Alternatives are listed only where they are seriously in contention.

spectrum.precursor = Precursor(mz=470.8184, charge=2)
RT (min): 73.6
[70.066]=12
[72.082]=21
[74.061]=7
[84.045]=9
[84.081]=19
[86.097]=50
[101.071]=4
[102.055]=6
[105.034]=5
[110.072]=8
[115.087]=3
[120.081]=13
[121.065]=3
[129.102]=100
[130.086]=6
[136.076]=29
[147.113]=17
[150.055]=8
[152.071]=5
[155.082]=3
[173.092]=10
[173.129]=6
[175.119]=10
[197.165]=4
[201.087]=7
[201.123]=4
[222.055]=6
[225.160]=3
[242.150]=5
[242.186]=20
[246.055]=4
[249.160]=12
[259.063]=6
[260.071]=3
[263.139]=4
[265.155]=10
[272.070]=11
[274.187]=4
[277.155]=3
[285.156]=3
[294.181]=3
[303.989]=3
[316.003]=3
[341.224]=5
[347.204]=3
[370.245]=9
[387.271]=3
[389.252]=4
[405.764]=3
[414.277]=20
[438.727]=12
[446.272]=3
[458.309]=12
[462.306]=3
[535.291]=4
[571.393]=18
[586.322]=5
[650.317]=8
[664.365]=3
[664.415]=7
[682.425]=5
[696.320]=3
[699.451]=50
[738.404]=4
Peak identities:
72.082 imm(V)
84.045 imm(Q-NH3)
84.081 imm(K-NH3)
86.097 imm(L/I)
101.071 imm(Q)
175.119 y1
225.160 b2-NH3
242.186 b2
274.187 y2
370.245 b3
387.271 y3
405.764 y7-NH3(2+)
414.277 y7(2+)
458.309 y4
462.306 parent-NH3(2+)
571.393 y5
682.425 y6-NH3
699.451 y6
Peptide matches:
* LKQLAIVR, firm, 99%
Mods: none
Formula: C43H81N13O10
Monoisotopic mass: 939.6229 Da
Precursor mass error: -0.7 ppm
Backbone bonds with an ion: 7 of 7
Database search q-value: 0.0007
From protein: Spectrin alpha chain (alpha-Spec, P13395)
Residues: 243-250
Protein's organism: Drosophila melanogaster
Precursor neutral mass: 939.622 Da
Order taken from the database: none

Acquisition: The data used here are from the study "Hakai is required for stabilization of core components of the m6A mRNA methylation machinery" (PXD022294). The specimen is from Drosophila melanogaster. Digested with trypsin. Setup: Q Exactive Plus, HCD.